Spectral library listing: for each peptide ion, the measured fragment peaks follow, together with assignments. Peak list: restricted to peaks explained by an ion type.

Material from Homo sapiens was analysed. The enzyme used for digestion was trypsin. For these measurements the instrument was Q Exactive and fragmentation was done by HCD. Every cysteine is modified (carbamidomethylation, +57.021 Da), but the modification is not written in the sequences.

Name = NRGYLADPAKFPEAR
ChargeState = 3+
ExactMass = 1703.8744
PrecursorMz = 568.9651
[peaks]
120.081;5 = imm. F
136.076;2 = imm. Y
141.102;6 = internal PA-CO
169.097;6 = internal PA
175.119;8 = y1
187.071;2 = internal AD
200.139;4 = internal AK
227.103;2 = internal PE
236.629;2 = y4 2+
246.156;22 = y2
254.124;2 = b2-NH3
271.151;2 = b2
297.192;6 = internal PAK
310.163;2 = y5 2+
338.181;2 = b6 2+
374.210;7 = y6 2+
375.199;2 = y3
395.694;2 = b7 2+
409.729;2 = y7 2+
444.222;2 = b8 2+
444.260;7 = internal PAKF
455.223;3 = y4-NH3
458.255;28 = y8 2+
472.251;45 = y4
474.208;2 = b4-NH3
491.233;6 = b4
563.286;1 = precursor-NH3 3+
576.324;2 = a5
602.295;2 = y5-NH3
604.318;8 = b5
608.316;2 = b11-H2O 2+
617.323;5 = b11 2+
619.318;46 = y5
647.362;3 = a6
675.356;8 = b6
747.413;25 = y6
772.368;2 = b7-H2O
773.357;4 = b7-NH3
790.382;100 = b7
818.450;13 = y7
915.502;9 = y8
930.478;9 = a9
958.471;17 = b9
1086.572;2 = b10
Match confidence: secure, 99%

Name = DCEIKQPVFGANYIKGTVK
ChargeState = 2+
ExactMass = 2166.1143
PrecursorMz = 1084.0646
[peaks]
129.102;19 = y1-H2O
147.112;4 = y1
242.186;10 = internal IK
257.161;3 = internal KQ
276.065;18 = b2
370.245;4 = internal IKQ
386.240;4 = y4-H2O
404.250;13 = y4
405.107;71 = b3
490.195;8 = a4
518.190;25 = b4
532.344;15 = y5
645.428;5 = y6
646.288;4 = b5
697.396;2 = y13 2+
752.418;4 = y14-H2O 2+
756.332;19 = b6-H2O
774.343;55 = b6
808.493;4 = y7
825.473;6 = y15 2+
882.014;3 = y16 2+
922.535;3 = y8
970.469;4 = b8
993.573;4 = y9
1026.549;4 = y18 2+
1027.050;6 = y18 2+ 13C
1050.592;14 = y10
1075.061;5 = precursor-H2O 2+
1075.552;11 = precursor-NH3 2+
1117.531;5 = b9
1197.661;15 = y11
1296.736;4 = y12
1375.770;6 = y13-H2O
1376.769;8 = y13-NH3
1393.782;100 = y13
1503.826;5 = y14-H2O
1504.816;19 = y14-NH3
1521.846;14 = y14
1635.787;2 = b14
1649.939;10 = y15
Match confidence: secure, 99%

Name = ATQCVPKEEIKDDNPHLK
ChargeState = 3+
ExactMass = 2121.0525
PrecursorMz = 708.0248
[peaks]
101.071;26 = imm. Q
110.071;9 = imm. H
129.102;34 = y1-H2O
130.086;5 = y1-NH3
145.097;22 = a2
147.112;12 = y1
155.081;15 = b2-H2O
173.092;19 = b2
212.103;5 = internal NP
226.155;13 = internal PK
230.113;9 = internal TQ
235.119;5 = internal PH
260.196;14 = y2
283.140;17 = b3-H2O
289.097;7 = internal QC
301.150;5 = b3
355.197;5 = internal PKE
388.163;6 = internal QCV
397.256;7 = y3
461.181;11 = b4
483.753;9 = y8 2+
484.238;10 = internal PKEE
494.307;17 = y4
540.295;7 = y9 2+
560.250;6 = b5
597.323;15 = internal PKEEI
608.351;11 = y5
650.660;6 = y16 3+
669.335;6 = y11 2+
684.342;10 = y17 3+
702.018;7 = precursor-H2O 3+
723.376;15 = y6
725.419;5 = internal PKEEIK
733.381;6 = y12 2+
772.906;10 = y13-H2O 2+
781.910;100 = y13 2+
831.445;24 = y14 2+
838.403;42 = y7
902.946;10 = y15-NH3 2+
911.459;44 = y15 2+
966.494;29 = y8
966.977;23 = y16-NH3 2+
975.485;8 = y16 2+
975.987;11 = y16 2+ 13C
1043.477;8 = b9
1079.578;10 = y9
1208.620;6 = y10
1337.669;9 = y11
1562.813;13 = y13
Match confidence: secure, 99%

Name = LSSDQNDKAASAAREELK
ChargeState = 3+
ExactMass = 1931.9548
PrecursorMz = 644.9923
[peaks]
112.087;21 = imm. R-NH3
129.102;30 = y1-H2O
130.086;14 = y1-NH3
147.113;25 = y1
173.128;32 = a2
201.123;24 = b2
260.197;24 = y2
578.286;27 = y16 3+
587.328;11 = y11 2+
607.296;38 = y17 3+
701.865;21 = y13 2+
757.384;22 = y14-NH3 2+
765.895;23 = y14 2+
823.405;32 = y15 2+
837.388;29 = b16 2+
858.417;14 = y16-NH3 2+
866.924;85 = y16 2+
901.934;19 = y17-NH3 2+
903.488;20 = y8
910.440;100 = y17 2+
974.524;23 = y9
1045.557;22 = y10
1173.656;11 = y11
Match confidence: secure, 99%